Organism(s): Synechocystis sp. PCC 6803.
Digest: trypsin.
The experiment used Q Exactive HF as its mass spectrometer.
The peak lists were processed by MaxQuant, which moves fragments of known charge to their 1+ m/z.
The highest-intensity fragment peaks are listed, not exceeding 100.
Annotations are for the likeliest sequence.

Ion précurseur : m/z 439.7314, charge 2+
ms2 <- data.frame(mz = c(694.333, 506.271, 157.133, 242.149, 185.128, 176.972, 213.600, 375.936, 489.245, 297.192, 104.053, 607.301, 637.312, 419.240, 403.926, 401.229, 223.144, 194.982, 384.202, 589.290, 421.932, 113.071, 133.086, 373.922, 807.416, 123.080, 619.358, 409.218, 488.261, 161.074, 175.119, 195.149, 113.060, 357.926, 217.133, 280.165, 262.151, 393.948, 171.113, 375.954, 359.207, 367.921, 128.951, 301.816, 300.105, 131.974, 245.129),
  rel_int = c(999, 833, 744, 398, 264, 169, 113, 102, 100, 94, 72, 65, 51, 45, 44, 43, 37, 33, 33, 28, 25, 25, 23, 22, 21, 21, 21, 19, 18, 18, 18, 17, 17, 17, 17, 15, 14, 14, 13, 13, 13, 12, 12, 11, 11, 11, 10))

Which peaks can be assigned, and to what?
y2+ +RS = 262.151, y3+ +F = 409.218, y4+ +P = 506.271, y5+ +M = 637.312, y6+ +G = 694.333, y7+ +L = 807.416, b2+ +AL = 185.128, b3+ +G = 242.149, y4-H2O+ = 488.261, y4-NH3+ = 489.245, a2+ = 157.133, int. LG = 171.113, int. PF-CO = 217.133, int. PF = 245.129, int. PFR = 401.229, immonium M = 104.053

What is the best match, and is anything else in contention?
ALGMPFRS, probability 99%

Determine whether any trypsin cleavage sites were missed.
The number of missed sites is 1: after R7.

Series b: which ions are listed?
b2 and b3.

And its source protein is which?
Large ribosomal subunit protein uL5 (rplE, P73308), residues 173 to 180.

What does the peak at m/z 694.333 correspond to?
m/z 694.333 is labelled y6+, which refers to the last 6 residues (GMPFRS), charge 1+.